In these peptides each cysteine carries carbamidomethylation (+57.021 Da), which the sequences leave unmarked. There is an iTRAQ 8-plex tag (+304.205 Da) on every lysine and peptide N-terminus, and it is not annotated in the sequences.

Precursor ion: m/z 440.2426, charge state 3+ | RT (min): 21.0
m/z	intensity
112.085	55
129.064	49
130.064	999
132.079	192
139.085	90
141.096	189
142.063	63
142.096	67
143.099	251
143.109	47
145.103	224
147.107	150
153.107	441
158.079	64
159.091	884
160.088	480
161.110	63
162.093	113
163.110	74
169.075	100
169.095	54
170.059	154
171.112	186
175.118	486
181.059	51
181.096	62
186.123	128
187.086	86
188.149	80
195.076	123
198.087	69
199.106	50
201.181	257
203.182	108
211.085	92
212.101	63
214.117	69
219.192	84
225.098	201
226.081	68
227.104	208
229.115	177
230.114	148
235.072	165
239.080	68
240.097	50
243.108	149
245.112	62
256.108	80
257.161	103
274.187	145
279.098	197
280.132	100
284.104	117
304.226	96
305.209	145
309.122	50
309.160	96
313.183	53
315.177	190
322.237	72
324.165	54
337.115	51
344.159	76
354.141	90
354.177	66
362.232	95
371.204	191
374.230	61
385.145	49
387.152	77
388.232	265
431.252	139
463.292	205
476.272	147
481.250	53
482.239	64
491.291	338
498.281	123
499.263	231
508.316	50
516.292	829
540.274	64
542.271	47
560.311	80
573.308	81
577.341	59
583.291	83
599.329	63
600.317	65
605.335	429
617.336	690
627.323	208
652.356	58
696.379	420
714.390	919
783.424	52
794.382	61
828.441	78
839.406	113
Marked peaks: y1 175.118, y2 274.187, y3 388.232, y4 516.292, y5 617.336, y6 714.390, y7 828.441, b1 491.291, b2 605.335, y2-17 257.161, y3-17 371.204, y4-18 498.281, y4-17 499.263, y5-18 599.329, y5-17 600.317, y6-18 696.379, a1 463.292, a2 577.341, TQN internal 344.159, PTQNV internal 540.274, immonium W 159.091
Proposed sequence: WNPTQNVR
Posterior probability: 99%
Runners-up: nothing close
Monoisotopic mass: 1317.7096 Da; Precursor mass error: -2.8 ppm; Observed mass: 1317.706 Da

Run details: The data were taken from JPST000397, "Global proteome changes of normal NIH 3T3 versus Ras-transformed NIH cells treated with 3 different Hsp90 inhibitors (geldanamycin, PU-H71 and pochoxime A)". The biological source of the sample is Mus musculus. Conditions of this sample: material: cultured fibroblast cells; time: 24 h treatment; medium: DMEM with 10% fetal bovine serum; mixed in run: normal NIH-3T3 and Ras-transformed NIH-3T3 cells treated with vehicle (DMSO), geldanamycin, PU-H71 or pochoxime A. Enzymatic digestion was performed using trypsin. The mass spectrometer was TripleTOF 5600.